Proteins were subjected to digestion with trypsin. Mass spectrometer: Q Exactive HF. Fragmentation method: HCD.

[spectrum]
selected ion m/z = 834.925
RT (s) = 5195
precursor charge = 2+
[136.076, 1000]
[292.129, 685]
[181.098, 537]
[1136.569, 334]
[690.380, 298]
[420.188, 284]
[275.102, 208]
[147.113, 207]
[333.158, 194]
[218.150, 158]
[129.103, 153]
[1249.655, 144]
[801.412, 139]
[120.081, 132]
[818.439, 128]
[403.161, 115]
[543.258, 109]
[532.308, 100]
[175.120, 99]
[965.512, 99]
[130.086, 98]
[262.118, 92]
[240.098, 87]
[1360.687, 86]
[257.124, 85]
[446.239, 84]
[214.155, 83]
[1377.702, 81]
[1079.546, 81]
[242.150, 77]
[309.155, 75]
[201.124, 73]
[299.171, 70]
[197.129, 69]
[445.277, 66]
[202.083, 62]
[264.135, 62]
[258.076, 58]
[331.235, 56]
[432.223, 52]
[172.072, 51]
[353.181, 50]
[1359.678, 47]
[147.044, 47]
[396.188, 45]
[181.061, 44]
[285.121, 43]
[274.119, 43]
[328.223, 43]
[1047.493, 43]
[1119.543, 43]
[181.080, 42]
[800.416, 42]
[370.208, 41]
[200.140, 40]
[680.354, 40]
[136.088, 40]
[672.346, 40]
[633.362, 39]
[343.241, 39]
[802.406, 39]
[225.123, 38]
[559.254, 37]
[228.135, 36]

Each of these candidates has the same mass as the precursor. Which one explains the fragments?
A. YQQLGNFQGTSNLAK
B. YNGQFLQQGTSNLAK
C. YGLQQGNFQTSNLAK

A, i.e. YQQLGNFQGTSNLAK.

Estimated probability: 99%
Annotation:
120.081  immonium F
129.103  y1-H2O
130.086  y1-NH3
136.076  immonium Y
147.113  y1
172.072  internal GN
200.140  y2-H2O
201.124  y2-NH3
202.083  internal SN
214.155  internal QL-CO
218.150  y2
228.135  internal NL
242.150  internal QL
257.124  internal QQ
262.118  internal NF
264.135  a2
274.119  b2-H2O
275.102  b2-NH3
292.129  b2
299.171  internal QLG
331.235  y3
333.158  internal FQG
370.208  internal QQL
403.161  b3-NH3
420.188  b3
432.223  internal LGNF
445.277  y4
532.308  y5
633.362  y6
680.354  y13-H2O²⁺
690.380  y7
801.412  y8-NH3
818.439  y8
965.512  y9
1079.546  y10
1136.569  y11
1249.655  y12
1360.687  y13-NH3
1377.702  y13